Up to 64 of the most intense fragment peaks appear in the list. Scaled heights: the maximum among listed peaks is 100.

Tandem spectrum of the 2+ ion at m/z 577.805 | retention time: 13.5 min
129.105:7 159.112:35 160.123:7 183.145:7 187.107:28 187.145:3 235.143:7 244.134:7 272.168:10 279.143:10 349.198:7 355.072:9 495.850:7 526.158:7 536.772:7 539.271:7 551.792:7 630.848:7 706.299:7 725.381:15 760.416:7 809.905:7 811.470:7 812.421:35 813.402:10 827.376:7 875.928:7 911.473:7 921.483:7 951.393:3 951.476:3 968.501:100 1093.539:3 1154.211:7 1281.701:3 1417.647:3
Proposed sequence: SVGVSNYSITK
Conf.: probable, 90%
Elemental formula: C50H83N13O18; Intensity explained: 53%; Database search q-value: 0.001; Precursor neutral mass: 1153.595 Da; Order not fixed by the main ion series: S1-V2, N6-K11
Annotated peaks:
129.105 7 unknown
159.112 35 a2
160.123 7 unknown
183.145 7 unknown
187.107 28 b2
187.145 3 unknown
235.143 7 unknown
244.134 7 unknown
272.168 10 unknown
279.143 10 unknown
349.198 7 unknown
355.072 9 unknown
495.850 7 unknown
526.158 7 unknown
536.772 7 unknown
539.271 7 unknown
551.792 7 unknown
630.848 7 unknown
706.299 7 unknown
725.381 15 y6
760.416 7 unknown
809.905 7 unknown
811.470 7 unknown
812.421 35 y7
813.402 10 unknown
827.376 7 unknown
875.928 7 unknown
911.473 7 y8
921.483 7 unknown
951.393 3 unknown
951.476 3 y9-17
968.501 100 y9
1093.539 3 unknown
1154.211 7 unknown
1281.701 3 unknown
1417.647 3 unknown

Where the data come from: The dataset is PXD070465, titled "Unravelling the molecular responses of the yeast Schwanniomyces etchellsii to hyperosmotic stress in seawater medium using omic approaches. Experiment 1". Sample details: organism: Schwanniomyces etchellsii; strain: CECT 11406; material: yeast cells. The digesting enzyme was trypsin. Source instrument: TripleTOF 6600+.